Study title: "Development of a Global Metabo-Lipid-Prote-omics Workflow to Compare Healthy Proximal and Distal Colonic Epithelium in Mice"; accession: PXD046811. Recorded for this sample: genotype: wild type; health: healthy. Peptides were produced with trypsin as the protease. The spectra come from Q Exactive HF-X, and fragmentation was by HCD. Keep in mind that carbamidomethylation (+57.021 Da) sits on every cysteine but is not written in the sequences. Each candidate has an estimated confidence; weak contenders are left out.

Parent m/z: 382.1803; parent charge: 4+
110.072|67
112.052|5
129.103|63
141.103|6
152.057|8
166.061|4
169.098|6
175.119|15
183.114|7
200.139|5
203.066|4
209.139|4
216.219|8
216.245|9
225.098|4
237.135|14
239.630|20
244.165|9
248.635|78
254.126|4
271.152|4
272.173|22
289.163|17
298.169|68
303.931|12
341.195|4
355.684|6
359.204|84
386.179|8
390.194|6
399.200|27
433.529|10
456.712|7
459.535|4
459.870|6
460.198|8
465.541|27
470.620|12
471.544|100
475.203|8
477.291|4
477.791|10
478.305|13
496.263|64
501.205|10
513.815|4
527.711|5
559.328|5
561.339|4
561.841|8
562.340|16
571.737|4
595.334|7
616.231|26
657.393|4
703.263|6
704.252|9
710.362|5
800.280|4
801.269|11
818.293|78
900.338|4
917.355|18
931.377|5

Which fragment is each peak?
175.119: y1; 272.173: y2; 359.204: y3; 496.263: y4; 248.635: y4++; 595.334: y5; 298.169: y5++; 710.362: y6; 355.684: y6++; 399.200: y7++; 456.712: y8++; 571.737: y10++; 433.529: y11+++; 471.544: y12+++; 931.377: b8; 341.195: y3-H2O; 239.630: y4-H2O++; 289.163: y5-H2O++; 390.194: y7-H2O++; 200.139: a2; 203.066: int(DS); 209.139: int(VH-CO); 225.098: int(HS); 237.135: int(VH); 271.152: int(NR); 386.179: int(NRD); 501.205: int(NRDD); 110.072: imm. H

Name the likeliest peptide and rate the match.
{"LNRDDDSDVHSPR": "almost certain, 99%"}